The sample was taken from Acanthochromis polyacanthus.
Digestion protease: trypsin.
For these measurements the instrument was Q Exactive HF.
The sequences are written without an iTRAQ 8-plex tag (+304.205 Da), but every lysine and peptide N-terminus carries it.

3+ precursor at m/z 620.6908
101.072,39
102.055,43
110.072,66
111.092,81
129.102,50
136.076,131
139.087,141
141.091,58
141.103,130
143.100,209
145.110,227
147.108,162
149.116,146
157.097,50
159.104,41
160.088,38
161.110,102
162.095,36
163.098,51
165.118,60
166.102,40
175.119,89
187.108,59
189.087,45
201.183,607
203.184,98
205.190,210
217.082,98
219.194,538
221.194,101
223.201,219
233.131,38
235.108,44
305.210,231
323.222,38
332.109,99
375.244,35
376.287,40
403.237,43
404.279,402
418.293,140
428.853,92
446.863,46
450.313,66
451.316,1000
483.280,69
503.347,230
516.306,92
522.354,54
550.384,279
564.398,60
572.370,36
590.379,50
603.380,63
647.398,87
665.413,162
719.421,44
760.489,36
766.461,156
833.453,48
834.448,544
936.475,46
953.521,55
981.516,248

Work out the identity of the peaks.
102.055 [imm. E], 305.210 [intact tag], 332.109 [internal-SED], 376.287 [a1], 404.279 [b1], 451.316 [y1], 503.347 [b2], 550.384 [y2], 572.370 [b3-18], 590.379 [b3], 647.398 [y3-18], 665.413 [y3], 719.421 [b4], 766.461 [y4], 834.448 [b5], 953.521 [a6], 981.516 [b6]

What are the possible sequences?
VVSEDFLTDVK, 99%

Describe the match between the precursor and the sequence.
Since the calculated m/z is 620.6907, the error works out to +0.2 ppm.

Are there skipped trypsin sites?
There are none.